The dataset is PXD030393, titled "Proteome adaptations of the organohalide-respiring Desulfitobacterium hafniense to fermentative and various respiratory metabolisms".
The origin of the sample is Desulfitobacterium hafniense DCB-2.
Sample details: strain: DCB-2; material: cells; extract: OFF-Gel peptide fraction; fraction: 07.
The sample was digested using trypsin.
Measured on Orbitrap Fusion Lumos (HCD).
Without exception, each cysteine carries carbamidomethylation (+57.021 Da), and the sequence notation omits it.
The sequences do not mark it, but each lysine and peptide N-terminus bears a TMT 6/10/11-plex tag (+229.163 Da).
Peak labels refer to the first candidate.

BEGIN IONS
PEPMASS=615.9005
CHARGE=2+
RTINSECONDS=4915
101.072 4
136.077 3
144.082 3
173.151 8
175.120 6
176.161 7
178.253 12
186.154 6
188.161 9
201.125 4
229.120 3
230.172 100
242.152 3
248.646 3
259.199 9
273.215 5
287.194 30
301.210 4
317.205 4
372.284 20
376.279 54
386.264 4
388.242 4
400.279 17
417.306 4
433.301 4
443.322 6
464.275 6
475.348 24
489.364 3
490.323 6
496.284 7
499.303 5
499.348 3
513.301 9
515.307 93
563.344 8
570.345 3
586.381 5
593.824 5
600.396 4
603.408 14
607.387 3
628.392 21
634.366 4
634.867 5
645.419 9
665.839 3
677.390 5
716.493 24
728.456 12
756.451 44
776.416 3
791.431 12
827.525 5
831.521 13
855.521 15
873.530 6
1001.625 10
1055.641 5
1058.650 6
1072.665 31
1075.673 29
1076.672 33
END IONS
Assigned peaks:
* 376.279 = y1
* 475.348 = y2
* 603.408 = y3
* 716.493 = y4
* 831.521 = y5
* 287.194 = b1
* 400.279 = b2
* 515.307 = b3
* 628.392 = b4
* 756.451 = b5
* 855.521 = b6
* 586.381 = y3-NH3
* 259.199 = a1
* 372.284 = a2
* 600.396 = a4
* 728.456 = a5
* 827.525 = a6
* 607.387 = parent-NH3 2+
* 201.125 = internal-ID-CO
* 229.120 = internal-ID
* 242.152 = internal-LQ
* 101.072 = immonium Q
* 230.172 = intact tag
Hits:
#1 GIDLQVK (99%)
Error: +9.4 ppm | Matched intensity: 63% | Bond coverage: 6 of 6 | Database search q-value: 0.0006 | Source protein: ABC transporter related (Dhaf_1042, B8FZM8) | Protein positions: 19-25 | Protein's organism: Desulfitobacterium hafniense | Measured neutral mass: 1229.786 Da | Stretches of unproven order: none